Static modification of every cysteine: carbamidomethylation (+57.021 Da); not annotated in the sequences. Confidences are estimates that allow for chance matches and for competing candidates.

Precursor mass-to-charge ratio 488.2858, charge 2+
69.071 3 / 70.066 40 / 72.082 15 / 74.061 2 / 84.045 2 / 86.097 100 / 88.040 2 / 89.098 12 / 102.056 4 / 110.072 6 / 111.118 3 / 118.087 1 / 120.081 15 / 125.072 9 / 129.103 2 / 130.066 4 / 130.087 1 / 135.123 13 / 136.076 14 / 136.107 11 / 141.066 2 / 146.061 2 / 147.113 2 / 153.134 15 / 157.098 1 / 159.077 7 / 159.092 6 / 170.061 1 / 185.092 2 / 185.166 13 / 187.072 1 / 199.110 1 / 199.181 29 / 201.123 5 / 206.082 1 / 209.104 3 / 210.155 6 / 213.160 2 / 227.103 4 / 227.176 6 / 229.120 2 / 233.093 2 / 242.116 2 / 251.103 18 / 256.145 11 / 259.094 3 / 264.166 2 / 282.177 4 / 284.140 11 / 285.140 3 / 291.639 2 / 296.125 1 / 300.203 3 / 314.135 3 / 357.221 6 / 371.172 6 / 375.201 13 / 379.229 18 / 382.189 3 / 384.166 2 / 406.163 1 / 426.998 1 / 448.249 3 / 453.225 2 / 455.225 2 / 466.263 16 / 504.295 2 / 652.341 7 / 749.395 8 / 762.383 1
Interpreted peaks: 153.134 -> y1, 282.177 -> y2, 379.229 -> y3, 466.263 -> y4, 652.341 -> y5, 749.395 -> y6, 375.201 -> y6 2+, 227.176 -> b2, 135.123 -> y1-H2O, 136.107 -> y1-NH3, 264.166 -> y2-H2O, 448.249 -> y4-H2O, 199.181 -> a2, 157.098 -> SP-CO internal, 185.092 -> SP internal, 199.110 -> PE-CO internal, 227.103 -> PE internal, 256.145 -> PW-CO internal, 284.140 -> PW internal, 296.125 -> SPE-H2O internal, 314.135 -> SPE internal, 371.172 -> PWS internal, 70.066 -> imm. P, 84.045 -> imm. E-H2O, 86.097 -> imm. L/I, 102.056 -> imm. E, 159.092 -> imm. W
Best candidate: LLPWSPEK[Label:13C(6)]
Confidence: 99%
PTMs: a heavy SILAC label on K8
Molecular formula: C41[13C]6H72N10O12
Mass error: +3.9 ppm
Explained intensity: 63%
Backbone bonds with an ion: 6 of 7
From protein: Inactive pancreatic lipase-related protein 1 (Pnliprp1, Q5BKQ4)
Organism: Mus musculus
Observed mass: 974.557 Da
Order not shown by the fragments: none

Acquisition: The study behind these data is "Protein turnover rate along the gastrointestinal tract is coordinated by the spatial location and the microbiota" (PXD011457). Sample organism: Mus musculus. Proteins were subjected to digestion with trypsin. Spectra were acquired by HCD fragmentation.